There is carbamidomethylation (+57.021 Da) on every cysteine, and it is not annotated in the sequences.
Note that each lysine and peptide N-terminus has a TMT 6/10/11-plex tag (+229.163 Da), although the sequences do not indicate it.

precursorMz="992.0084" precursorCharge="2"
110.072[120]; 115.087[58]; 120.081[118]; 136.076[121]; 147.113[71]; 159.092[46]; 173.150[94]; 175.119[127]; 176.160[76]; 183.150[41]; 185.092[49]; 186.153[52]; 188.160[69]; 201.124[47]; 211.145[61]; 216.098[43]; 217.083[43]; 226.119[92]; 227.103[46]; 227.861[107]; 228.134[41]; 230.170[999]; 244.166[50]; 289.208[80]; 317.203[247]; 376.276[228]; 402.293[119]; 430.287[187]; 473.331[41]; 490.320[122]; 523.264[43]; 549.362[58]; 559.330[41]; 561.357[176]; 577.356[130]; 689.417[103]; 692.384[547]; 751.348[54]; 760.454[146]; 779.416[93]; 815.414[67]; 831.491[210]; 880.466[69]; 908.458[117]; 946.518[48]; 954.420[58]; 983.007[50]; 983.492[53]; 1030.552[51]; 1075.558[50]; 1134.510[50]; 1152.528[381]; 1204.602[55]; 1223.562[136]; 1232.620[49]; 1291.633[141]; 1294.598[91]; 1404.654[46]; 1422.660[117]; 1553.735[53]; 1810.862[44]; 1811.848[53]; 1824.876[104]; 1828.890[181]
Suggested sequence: SLFDSEEDAAQANK
Confidence: 0.99
Molecular formula: C79[13C]8H137N19[15N]2O31; Precursor error: +1.2 ppm; Precursor neutral mass: 1982.002 Da; Order not shown by the fragments: none
Marked peaks:
110.072[120] [n/a]; 115.087[58] [n/a]; 120.081[118] [Imm-F]; 136.076[121] [n/a]; 147.113[71] [n/a]; 159.092[46] [n/a]; 173.150[94] [n/a]; 175.119[127] [n/a]; 176.160[76] [n/a]; 183.150[41] [n/a]; 185.092[49] [n/a]; 186.153[52] [n/a]; 188.160[69] [n/a]; 201.124[47] [n/a]; 211.145[61] [n/a]; 216.098[43] [n/a]; 217.083[43] [internal-SE]; 226.119[92] [n/a]; 227.103[46] [n/a]; 227.861[107] [n/a]; 228.134[41] [n/a]; 230.170[999] [tag ion]; 244.166[50] [n/a]; 289.208[80] [a1]; 317.203[247] [b1]; 376.276[228] [y1]; 402.293[119] [a2]; 430.287[187] [b2]; 473.331[41] [n/a]; 490.320[122] [y2]; 523.264[43] [n/a]; 549.362[58] [a3]; 559.330[41] [n/a]; 561.357[176] [y3]; 577.356[130] [b3]; 689.417[103] [y4]; 692.384[547] [b4]; 751.348[54] [n/a]; 760.454[146] [y5]; 779.416[93] [b5]; 815.414[67] [n/a]; 831.491[210] [y6]; 880.466[69] [a6]; 908.458[117] [b6]; 946.518[48] [y7]; 954.420[58] [n/a]; 983.007[50] [parent-18^2]; 983.492[53] [parent-17^2]; 1030.552[51] [n/a]; 1075.558[50] [y8]; 1134.510[50] [b8-18]; 1152.528[381] [b8]; 1204.602[55] [y9]; 1223.562[136] [b9]; 1232.620[49] [n/a]; 1291.633[141] [y10]; 1294.598[91] [b10]; 1404.654[46] [b11-18]; 1422.660[117] [b11]; 1553.735[53] [y12]; 1810.862[44] [n/a]; 1811.848[53] [n/a]; 1824.876[104] [n/a]; 1828.890[181] [n/a]

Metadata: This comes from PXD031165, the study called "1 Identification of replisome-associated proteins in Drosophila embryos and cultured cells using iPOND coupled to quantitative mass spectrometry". Sample species: Drosophila melanogaster. Conditions of this sample: extract: iPOND streptavidin pull-down of EdU-labelled nascent chromatin; multiplexed conditions: EdU pulse and thymidine chase replicates. Protein cleavage by trypsin. Note that fragmentation was by HCD.